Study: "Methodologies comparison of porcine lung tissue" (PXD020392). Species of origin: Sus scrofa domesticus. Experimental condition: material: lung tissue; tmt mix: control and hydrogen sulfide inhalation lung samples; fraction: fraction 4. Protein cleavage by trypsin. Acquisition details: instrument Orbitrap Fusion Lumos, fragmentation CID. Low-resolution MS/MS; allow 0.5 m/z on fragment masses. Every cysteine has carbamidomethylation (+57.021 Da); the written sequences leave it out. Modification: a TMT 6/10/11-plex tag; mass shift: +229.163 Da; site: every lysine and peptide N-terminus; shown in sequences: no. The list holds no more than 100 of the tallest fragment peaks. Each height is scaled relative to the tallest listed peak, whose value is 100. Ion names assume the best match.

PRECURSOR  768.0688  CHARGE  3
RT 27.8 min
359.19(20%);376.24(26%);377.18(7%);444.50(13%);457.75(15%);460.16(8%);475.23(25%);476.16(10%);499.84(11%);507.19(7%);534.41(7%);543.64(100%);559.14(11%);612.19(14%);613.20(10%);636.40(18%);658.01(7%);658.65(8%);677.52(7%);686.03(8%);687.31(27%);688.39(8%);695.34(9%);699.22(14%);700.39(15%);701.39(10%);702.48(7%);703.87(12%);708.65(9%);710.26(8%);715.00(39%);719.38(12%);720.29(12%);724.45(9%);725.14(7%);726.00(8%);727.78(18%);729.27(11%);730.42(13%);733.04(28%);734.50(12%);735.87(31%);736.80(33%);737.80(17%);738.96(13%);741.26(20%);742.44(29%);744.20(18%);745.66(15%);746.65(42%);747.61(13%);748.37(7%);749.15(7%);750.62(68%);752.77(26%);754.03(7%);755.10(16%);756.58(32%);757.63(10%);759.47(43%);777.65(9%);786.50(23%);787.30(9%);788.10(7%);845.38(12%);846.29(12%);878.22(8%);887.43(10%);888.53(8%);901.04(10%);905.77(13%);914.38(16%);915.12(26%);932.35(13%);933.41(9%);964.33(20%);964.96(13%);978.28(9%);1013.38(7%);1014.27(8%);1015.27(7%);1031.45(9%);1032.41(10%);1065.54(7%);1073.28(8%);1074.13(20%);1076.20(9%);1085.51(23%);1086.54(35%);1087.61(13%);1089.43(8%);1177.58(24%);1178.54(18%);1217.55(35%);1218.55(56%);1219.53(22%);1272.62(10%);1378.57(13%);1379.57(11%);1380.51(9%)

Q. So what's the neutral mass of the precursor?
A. That works out to 2301.185 Da: (m/z − 1.00728) × 3.

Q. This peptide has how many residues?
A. The peptide has 18 residues.

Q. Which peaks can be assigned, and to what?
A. 359.19: y1-NH3, 376.24: y1, 377.18: y1 M+1, 475.23: y2, 476.16: y2 M+1, 636.40: y10^2, 658.01: b11^2, 686.03: y11^2, 687.31: b4, 688.39: b4 M+1, 729.27: y12^2, 786.50: y5, 845.38: b6, 887.43: y6, 914.38: b16^2 or b7-H2O, 932.35: b7, 933.41: b7 M+1, 1013.38: b8-H2O, 1031.45: b8, 1085.51: y8, 1217.55: b10

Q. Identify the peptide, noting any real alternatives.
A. QEAESASVGEPTTSSHVK
Match confidence: 0.99

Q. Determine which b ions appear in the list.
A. b4, b6, b7, b8, b10 and b11.